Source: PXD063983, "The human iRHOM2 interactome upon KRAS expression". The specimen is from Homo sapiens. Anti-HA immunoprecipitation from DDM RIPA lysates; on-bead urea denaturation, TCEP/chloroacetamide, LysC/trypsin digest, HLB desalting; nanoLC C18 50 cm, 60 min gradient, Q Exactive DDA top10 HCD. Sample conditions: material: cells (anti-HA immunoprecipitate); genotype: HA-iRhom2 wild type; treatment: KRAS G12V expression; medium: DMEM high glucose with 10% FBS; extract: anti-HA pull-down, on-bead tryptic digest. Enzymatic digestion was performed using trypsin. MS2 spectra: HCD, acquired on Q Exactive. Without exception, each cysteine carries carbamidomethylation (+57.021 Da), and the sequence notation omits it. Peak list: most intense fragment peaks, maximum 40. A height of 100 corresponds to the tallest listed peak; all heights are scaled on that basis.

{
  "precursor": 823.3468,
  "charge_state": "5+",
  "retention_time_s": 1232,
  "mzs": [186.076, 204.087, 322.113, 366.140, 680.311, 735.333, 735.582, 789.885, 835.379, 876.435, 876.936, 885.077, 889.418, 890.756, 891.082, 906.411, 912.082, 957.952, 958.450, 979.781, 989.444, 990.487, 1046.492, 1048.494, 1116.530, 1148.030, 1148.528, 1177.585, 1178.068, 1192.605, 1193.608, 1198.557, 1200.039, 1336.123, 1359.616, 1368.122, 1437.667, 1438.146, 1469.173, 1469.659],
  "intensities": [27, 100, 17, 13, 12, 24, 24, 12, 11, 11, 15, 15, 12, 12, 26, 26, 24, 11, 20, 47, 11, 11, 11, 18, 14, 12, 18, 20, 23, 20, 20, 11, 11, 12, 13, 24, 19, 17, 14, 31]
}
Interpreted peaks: y7 at 835.379, y9 +GR at 1048.494, y13 2+ at 789.885, y16 2+ +HM[Oxidation]D at 989.444, y19 2+ +GFL at 1148.030, y20 2+ +T at 1198.557, b3-NH3 at 322.113, HexNAc-H2O oxonium at 186.076, HexNAc oxonium at 204.087, HexHexNAc oxonium at 366.140, Y0 3+ at 912.082, Y1 3+ at 979.781, Y1 2+ at 1469.173, y19 2+ M+1 at 1148.528
Leading candidate: SN[Glycan:HexNAc2Hex6]HTGFLHM[Oxidation]DCEIKGRPCCIGTK [90%]
Chemical formula: C164H266N38O76S4
Theoretical neutral mass: 4111.7001 Da
Mass error: -0.6 ppm
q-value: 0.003
Neutral mass: 4111.698 Da